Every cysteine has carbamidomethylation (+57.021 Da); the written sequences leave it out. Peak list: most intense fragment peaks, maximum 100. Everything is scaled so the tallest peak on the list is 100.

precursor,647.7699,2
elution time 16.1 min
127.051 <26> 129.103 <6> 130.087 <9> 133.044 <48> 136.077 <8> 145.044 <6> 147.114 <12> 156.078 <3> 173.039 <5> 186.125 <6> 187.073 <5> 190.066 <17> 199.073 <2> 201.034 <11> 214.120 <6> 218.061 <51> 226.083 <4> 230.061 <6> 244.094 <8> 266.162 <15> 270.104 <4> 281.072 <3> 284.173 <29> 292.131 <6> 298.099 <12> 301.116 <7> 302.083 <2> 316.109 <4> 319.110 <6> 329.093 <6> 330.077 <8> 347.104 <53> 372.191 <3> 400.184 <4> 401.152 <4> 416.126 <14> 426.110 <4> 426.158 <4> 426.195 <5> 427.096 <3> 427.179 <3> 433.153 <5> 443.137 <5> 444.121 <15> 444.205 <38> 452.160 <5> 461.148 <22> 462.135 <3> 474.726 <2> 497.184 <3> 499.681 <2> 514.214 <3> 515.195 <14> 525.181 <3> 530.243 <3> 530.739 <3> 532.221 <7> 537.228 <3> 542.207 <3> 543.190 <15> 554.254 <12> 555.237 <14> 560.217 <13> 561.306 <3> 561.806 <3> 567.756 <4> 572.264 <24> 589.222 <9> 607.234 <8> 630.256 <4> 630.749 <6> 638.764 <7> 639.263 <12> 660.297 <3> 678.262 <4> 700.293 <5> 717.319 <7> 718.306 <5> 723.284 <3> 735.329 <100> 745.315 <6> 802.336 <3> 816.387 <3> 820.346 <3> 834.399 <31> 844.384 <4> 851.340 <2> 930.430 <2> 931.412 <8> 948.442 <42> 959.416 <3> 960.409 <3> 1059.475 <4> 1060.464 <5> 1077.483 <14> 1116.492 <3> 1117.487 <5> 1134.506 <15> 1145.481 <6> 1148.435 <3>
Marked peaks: 147.114 (y1), 284.173 (y2), 444.205 (y3), 572.264 (y4), 735.329 (y5), 834.399 (y6), 948.442 (y7), 474.726 (y7²⁺), 1077.483 (y8), 1134.506 (y9), 567.756 (y9²⁺), 218.061 (b2), 347.104 (b3), 461.148 (b4), 560.217 (b5), 723.284 (b6), 851.340 (b7), 1148.435 (b9), 129.103 (y1-H2O), 130.087 (y1-NH3), 266.162 (y2-H2O), 426.195 (y3-H2O), 427.179 (y3-NH3), 554.254 (y4-H2O), 555.237 (y4-NH3), 718.306 (y5-NH3), 931.412 (y7-NH3), 1059.475 (y8-H2O), 1060.464 (y8-NH3), 530.243 (y8-H2O²⁺), 1116.492 (y9-H2O), 1117.487 (y9-NH3), 329.093 (b3-H2O), 443.137 (b4-H2O), 444.121 (b4-NH3), 542.207 (b5-H2O), 543.190 (b5-NH3), 133.044 (a1), 190.066 (a2), 319.110 (a3), 433.153 (a4), 532.221 (a5), 638.764 (precursor-H2O²⁺), 639.263 (precursor-NH3²⁺), 186.125 (internal NV-CO), 187.073 (internal GE), 214.120 (internal NV), 226.083 (internal EN-H2O), 244.094 (internal EN), 270.104 (internal CH-CO), 292.131 (internal YQ), 298.099 (internal CH), 301.116 (internal GEN), 400.184 (internal GENV), 426.158 (internal QCH), 452.160 (internal YQC), 589.222 (internal YQCH), 136.077 (imm Y)
Likeliest peptide: CGENVYQCHK 99%
Mods: only the fixed ones; Elemental formula: C52H79N17O18S2; Calculated monoisotopic mass: 1293.5230 Da; Explained intensity: 79%; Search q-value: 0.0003; Precursor neutral mass: 1293.525 Da; Peptide ends: one end was not made by the enzyme

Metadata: Digest: trypsin. Acquired on Orbitrap Exploris 480 with HCD.